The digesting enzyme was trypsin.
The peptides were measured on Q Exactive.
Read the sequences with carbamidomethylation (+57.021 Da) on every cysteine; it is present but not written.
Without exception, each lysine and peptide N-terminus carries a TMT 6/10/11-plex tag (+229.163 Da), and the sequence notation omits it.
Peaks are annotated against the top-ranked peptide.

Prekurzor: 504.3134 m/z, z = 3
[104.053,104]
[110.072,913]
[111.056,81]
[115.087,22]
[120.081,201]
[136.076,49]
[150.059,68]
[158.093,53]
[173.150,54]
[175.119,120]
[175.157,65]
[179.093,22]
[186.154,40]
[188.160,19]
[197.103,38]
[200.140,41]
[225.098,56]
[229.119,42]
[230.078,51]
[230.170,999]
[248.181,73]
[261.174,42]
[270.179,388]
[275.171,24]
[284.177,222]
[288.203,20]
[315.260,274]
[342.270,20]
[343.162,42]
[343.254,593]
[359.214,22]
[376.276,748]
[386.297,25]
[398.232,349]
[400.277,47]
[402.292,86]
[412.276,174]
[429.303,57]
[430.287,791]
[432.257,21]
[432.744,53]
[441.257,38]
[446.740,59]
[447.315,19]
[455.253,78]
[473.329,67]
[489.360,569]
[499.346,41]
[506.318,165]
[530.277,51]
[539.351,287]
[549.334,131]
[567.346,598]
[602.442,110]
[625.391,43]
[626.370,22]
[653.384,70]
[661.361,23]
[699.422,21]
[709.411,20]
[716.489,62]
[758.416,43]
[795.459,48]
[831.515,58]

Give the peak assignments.
376.276 -> y1 | 489.360 -> y2 | 602.442 -> y3 | 716.489 -> y4 | 831.515 -> y5 | 343.254 -> b1 | 430.287 -> b2 | 567.346 -> b3 | 284.177 -> b3^2 | 795.459 -> b5 | 398.232 -> b5^2 | 455.253 -> b6^2 | 412.276 -> b2-18 | 549.334 -> b3-18 | 275.171 -> b3-18^2 | 446.740 -> b6-17^2 | 315.260 -> a1 | 402.292 -> a2 | 539.351 -> a3 | 197.103 -> internal SH-28 | 225.098 -> internal SH | 229.119 -> internal LD | 230.078 -> internal DN | 343.162 -> internal LDN | 110.072 -> H immonium | 230.170 -> whole tag

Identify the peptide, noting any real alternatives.
ISHLDNLLK
Probability correct: 0.99

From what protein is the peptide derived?
Proteasome activator complex subunit 2 (psme2, Q9PUC4), residues 40 to 48.

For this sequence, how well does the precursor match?
A theoretical m/z of 504.3168 puts the error at -6.7 ppm.

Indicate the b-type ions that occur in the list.
b1, b2, b3, b5 and b6.

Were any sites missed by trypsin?
No site was missed.